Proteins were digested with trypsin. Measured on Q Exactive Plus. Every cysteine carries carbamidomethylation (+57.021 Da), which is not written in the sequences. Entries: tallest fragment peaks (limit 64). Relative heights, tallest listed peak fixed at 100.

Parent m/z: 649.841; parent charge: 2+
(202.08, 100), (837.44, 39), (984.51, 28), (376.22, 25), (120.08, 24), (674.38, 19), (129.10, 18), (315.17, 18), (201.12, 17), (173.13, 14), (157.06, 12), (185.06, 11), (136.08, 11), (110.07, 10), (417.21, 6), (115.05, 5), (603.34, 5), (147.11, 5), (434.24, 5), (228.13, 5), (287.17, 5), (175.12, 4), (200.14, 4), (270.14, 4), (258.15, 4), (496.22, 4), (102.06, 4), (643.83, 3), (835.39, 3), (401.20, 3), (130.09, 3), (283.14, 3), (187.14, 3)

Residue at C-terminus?
It is lysine (K).

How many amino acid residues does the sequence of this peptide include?
11 amino acid residues.

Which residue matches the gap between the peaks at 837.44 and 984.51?
The observed gap, 147.07, agrees with the residue mass of phenylalanine (F), 147.07.

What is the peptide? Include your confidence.
SNIFYANITQK
Chance of being right: 99%

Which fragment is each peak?
120.08 imm(F), 129.10 y1-H2O, 130.09 y1-NH3, 136.08 imm(Y), 147.11 y1, 185.06 b2-NH3, 200.14 int(NI-CO), 202.08 b2, 228.13 int(NI), 258.15 y2-NH3, 287.17 a3, 315.17 b3, 376.22 y3, 496.22 int(FYAN), 603.34 y5, 674.38 y6, 837.44 y7, 984.51 y8

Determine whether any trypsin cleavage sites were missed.
No missed cleavages.

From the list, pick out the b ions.
b2 and b3.